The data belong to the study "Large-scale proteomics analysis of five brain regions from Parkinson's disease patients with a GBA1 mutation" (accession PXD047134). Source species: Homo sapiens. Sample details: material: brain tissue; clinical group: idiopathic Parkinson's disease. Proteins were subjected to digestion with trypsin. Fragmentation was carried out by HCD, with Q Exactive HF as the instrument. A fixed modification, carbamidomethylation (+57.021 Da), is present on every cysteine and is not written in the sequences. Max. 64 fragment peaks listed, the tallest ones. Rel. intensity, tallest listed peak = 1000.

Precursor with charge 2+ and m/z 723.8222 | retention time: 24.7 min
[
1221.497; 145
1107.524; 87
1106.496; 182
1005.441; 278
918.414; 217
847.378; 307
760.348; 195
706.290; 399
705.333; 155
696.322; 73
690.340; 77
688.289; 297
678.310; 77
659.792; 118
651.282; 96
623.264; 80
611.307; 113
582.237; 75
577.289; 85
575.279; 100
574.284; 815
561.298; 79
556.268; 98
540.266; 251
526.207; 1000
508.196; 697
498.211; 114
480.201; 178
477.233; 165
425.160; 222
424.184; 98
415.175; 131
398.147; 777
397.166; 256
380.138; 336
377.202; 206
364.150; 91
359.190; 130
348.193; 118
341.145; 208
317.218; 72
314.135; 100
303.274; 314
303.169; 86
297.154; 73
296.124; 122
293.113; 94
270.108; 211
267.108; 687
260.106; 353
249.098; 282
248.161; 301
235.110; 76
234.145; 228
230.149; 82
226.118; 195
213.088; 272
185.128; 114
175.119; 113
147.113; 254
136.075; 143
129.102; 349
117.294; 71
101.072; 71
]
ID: AGPDTSASGEPGAN[Deamidated]SK, leaning
What each peak is:
101.072 → a2
129.102 → y1-H2O
147.113 → y1
226.118 → b3
234.145 → y2
270.108 → internal GPD
296.124 → internal PDT-H2O
314.135 → internal PDT
341.145 → b4
424.184 → b5-H2O
477.233 → y5
556.268 → y6-H2O
574.284 → y6
651.282 → y14-NH3²⁺
659.792 → y14²⁺
760.348 → y8
847.378 → y9
918.414 → y10
1005.441 → y11
1106.496 → y12